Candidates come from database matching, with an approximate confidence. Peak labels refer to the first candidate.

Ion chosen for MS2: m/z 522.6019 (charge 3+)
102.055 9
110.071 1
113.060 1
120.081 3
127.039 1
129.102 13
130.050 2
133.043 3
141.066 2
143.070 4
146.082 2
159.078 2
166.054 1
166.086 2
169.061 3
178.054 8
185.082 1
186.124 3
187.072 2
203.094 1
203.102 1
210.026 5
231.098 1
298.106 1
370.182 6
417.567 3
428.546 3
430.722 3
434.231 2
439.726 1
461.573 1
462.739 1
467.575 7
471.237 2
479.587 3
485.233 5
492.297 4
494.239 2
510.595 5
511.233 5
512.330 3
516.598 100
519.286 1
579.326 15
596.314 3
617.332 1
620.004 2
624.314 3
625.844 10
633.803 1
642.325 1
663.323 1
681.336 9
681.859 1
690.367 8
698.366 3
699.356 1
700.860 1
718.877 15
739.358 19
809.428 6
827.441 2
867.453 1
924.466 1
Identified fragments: 166.086 -> y1 +F, 492.297 -> y4 +ARV, 579.326 -> y5 +S, 739.358 -> y6 +C[Carbamidomethyl], 370.182 -> y6^2, 867.453 -> y7 +K, 434.231 -> y7^2, 924.466 -> y8 +G, 462.739 -> y8^2, 519.286 -> y9^2 +L, 625.844 -> y11^2 +GR, 417.567 -> y11^3, 690.367 -> y12^2 +E, 718.877 -> y13^2 +G, 479.587 -> y13^3, 187.072 -> b2 +EG, 642.325 -> b6, 827.441 -> b8 +GK, 494.239 -> b9^2 +C[Carbamidomethyl], 700.860 -> b13^2, 617.332 -> y11-17^2, 681.859 -> y12-17^2, 169.061 -> b2-18, 298.106 -> b3-18, 511.233 -> b5-18, 624.314 -> b6-18, 681.336 -> b7-18, 809.428 -> b8-18, 485.233 -> b9-18^2, 102.055 -> a1, 159.078 -> a2, 516.598 -> prec-18^3, 186.124 -> int(GK), 120.081 -> F immonium, 133.043 -> C(cam) immonium
Sequence: EGEGRLGKC[Carbamidomethyl]SARVF (prob. 99%)
Modified residues: carbamidomethylation on C9 | Elemental formula: C65H108N22O21S | Monoisotopic mass: 1564.7780 Da | Explained intensity: 76% | Cleavages seen: 10 of 13 | From protein: Retinoic acid receptor responder protein 1 (RARRES1, P49788) | Residues: 118-131 | Neutral mass: 1564.784 Da | Stretches of unproven order: G4-R5, A11-V13

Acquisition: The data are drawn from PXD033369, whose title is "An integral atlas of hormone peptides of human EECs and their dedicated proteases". Biological source: Homo sapiens. Conditions of this sample: genotype: wild type. These are peptides measured without any protease digest. Source instrument: Orbitrap Exploris 480.